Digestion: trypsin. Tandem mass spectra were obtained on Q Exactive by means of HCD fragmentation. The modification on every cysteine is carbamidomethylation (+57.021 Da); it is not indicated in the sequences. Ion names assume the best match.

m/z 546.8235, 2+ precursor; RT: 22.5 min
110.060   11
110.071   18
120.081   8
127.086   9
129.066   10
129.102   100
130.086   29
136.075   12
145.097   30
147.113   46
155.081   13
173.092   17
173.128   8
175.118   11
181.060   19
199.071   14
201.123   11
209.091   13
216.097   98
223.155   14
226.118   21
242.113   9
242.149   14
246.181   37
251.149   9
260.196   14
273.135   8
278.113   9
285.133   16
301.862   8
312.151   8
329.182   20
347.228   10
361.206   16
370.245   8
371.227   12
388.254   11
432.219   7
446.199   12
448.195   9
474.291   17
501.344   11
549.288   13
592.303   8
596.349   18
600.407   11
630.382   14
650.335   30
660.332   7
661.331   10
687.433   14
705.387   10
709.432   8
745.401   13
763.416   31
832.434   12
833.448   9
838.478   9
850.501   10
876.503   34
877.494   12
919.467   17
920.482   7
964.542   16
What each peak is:
y1-H2O 129.102
y1-NH3 130.086
imm. Y 136.075
y1 147.113
b2-NH3 226.118
y2 260.196
y3-H2O 370.245
y3-NH3 371.227
y3 388.254
y4 501.344
b5 592.303
y5 600.407
y6 687.433
b6 705.387
b7 833.448
y7 850.501
y8 964.542
Sequence: KNYSVIQLK
Posterior probability: 0.99
Chemical formula: C50H85N13O14 | Calculated mass: 1091.6339 Da | Mass error: -1.3 ppm | Share of listed intensity explained: 32% | Bonds covered: 8 of 8 | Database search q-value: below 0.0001 | Measured neutral mass: 1091.632 Da